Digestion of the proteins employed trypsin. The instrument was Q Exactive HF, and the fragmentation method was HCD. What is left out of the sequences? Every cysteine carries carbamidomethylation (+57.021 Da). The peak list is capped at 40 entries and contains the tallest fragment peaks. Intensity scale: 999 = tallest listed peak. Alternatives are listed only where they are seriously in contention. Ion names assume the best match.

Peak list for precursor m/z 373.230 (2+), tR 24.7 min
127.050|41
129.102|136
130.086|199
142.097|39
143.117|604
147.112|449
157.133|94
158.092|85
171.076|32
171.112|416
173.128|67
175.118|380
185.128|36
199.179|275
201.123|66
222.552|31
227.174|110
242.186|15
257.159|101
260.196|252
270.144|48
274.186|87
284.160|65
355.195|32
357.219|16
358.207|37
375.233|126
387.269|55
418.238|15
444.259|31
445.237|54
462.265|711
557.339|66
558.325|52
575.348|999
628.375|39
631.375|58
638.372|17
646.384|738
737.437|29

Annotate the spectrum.
575.348 y5, 646.384 y6, 462.265 y4, 143.117 a2, 171.112 b2, 175.118 y1, 375.233 y3, 257.159 y2-NH3, 157.133 int. AL-CO, 274.186 y2, 158.092 y1-NH3, 173.128 int. LS-CO, 201.123 int. LS, 557.339 y5-H2O, 445.237 y4-NH3, 558.325 y5-NH3, 628.375 y6-H2O, 358.207 y3-NH3, 185.128 int. AL, 444.259 y4-H2O, 357.219 y3-H2O

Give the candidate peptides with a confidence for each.
VALSTVR
Probability correct: 99%

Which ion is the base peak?
Identity of m/z 575.348: y5 - the last 5 residues (LSTVR), charge 1+.

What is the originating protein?
Ribonuclease P protein subunit p40 (Rpp40, Q8R1F9), residues 209 to 215.